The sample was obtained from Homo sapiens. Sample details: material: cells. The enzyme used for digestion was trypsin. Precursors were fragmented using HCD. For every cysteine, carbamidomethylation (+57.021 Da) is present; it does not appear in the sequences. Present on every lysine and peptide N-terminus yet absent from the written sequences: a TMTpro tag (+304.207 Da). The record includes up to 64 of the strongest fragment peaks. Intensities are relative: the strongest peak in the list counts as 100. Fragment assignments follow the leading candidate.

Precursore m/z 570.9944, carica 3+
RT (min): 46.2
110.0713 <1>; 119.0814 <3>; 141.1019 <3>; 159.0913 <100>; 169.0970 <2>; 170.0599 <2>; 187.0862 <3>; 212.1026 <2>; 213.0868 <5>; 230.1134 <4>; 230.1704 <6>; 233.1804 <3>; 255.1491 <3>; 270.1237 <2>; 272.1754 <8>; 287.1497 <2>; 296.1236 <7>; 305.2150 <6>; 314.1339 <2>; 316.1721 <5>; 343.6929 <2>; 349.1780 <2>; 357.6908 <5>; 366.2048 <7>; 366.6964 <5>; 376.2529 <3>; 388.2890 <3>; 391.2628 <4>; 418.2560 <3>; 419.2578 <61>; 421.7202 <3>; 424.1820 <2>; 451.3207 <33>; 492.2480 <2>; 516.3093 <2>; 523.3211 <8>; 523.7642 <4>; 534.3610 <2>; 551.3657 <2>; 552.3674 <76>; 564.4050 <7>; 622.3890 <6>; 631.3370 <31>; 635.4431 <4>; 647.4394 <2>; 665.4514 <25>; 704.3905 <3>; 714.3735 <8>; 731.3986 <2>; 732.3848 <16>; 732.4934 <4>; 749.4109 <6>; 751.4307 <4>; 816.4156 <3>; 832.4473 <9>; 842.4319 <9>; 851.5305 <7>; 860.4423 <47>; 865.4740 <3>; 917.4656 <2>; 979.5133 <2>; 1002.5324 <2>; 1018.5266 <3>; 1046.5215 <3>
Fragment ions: 451.32 y1+ +K, 552.37 y2+ +T, 665.45 y3+ +I, 851.53 y4+ +W, 419.26 b1+ +N, 516.31 b2+ +P, 631.34 b3+ +D, 732.38 b4+ +T, 860.44 b5+ +Q, 1046.52 b6+ +W, 534.36 y2-H2O+, 647.44 y3-H2O+, 714.37 b4-H2O+, 842.43 b5-H2O+, 391.26 a1+, 704.39 a4+, 832.45 a5+, 1018.53 a6+, 212.10 internal TQ-H2O, 213.09 internal PD, 230.11 internal TQ, 296.12 internal PDT-H2O, 314.13 internal PDT, 159.09 W immonium, 305.22 intact tag
Peptide call: NPDTQWITK
Confidence: near certain
Matched intensity: 77%
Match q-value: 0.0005
Protein: Large ribosomal subunit protein eL15 (RPL15, P61313)
Protein's organism: Homo sapiens
Precursor neutral mass: 1709.961 Da
Order taken from the database: none